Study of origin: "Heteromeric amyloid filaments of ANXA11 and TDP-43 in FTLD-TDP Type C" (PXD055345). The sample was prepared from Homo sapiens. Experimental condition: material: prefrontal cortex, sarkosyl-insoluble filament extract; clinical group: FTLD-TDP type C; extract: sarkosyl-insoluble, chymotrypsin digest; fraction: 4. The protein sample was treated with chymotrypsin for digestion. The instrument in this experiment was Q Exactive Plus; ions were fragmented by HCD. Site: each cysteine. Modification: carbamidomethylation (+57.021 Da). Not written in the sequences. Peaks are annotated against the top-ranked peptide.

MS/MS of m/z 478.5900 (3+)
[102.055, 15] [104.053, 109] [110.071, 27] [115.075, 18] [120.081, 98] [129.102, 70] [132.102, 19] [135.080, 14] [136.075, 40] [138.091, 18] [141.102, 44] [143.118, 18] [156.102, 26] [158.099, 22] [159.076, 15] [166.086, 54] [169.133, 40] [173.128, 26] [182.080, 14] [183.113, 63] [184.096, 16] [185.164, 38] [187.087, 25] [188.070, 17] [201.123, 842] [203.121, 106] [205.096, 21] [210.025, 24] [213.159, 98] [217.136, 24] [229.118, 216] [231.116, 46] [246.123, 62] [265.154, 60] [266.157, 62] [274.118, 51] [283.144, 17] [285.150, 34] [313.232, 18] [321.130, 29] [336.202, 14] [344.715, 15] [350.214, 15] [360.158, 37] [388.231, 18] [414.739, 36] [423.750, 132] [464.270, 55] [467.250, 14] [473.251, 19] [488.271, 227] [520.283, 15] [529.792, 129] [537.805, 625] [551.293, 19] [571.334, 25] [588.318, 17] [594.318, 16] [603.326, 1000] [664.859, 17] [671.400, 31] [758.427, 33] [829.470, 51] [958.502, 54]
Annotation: 166.086 -> y1, 344.715 -> y5^2, 388.231 -> y6^2, 423.750 -> y7^2, 488.271 -> y8^2, 537.805 -> y9^2, 603.326 -> y10^2, 229.118 -> b2, 360.158 -> b3, 671.400 -> y5-NH3, 336.202 -> y5-NH3^2, 758.427 -> y6-NH3, 829.470 -> y7-NH3, 958.502 -> y8-NH3, 594.318 -> y10-H2O^2, 201.123 -> a2, 159.076 -> int AS, 203.121 -> int MV-CO, 231.116 -> int MV, 102.055 -> Imm-E, 104.053 -> Imm-M, 120.081 -> Imm-F
Hits:
- DLMVEASPRRIF (60%)
- DLMVEATPRRVF (35%)
The evidence is split between these peptides.
Precursor neutral mass: 1432.748 Da